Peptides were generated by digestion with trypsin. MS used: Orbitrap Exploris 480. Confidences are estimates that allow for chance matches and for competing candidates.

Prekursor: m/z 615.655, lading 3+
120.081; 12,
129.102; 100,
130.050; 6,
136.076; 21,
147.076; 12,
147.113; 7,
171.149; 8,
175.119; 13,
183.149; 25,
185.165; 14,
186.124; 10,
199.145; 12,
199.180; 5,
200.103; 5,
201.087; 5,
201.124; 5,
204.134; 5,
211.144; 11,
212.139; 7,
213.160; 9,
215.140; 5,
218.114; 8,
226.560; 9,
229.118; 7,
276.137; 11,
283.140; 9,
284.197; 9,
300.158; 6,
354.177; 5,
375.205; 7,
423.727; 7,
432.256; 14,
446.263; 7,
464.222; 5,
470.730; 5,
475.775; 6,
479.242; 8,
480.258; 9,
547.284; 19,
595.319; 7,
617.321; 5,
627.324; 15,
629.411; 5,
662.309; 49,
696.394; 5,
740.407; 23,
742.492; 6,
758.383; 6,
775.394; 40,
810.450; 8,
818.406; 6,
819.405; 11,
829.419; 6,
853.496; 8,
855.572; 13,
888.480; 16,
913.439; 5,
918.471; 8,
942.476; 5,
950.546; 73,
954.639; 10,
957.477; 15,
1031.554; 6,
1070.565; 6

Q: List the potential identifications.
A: {"SEKHIYAQIIDDTVGR": 0.99}

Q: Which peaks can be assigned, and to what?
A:
136.076 → immonium Y
175.119 → y1
432.256 → y4
464.222 → b4-H2O
470.730 → b8-NH3 2+
479.242 → b8 2+
547.284 → y5
595.319 → b5
662.309 → y6
758.383 → b6
775.394 → y7
829.419 → b7
888.480 → y8
957.477 → b8
1070.565 → b9
Another precursor seems to contribute: KVVEAANGKPILFFSAR, charge 3, m/z 616.35; its peaks: y4 480.258, y5 627.324, y6 740.407, y7 853.496, y8 950.546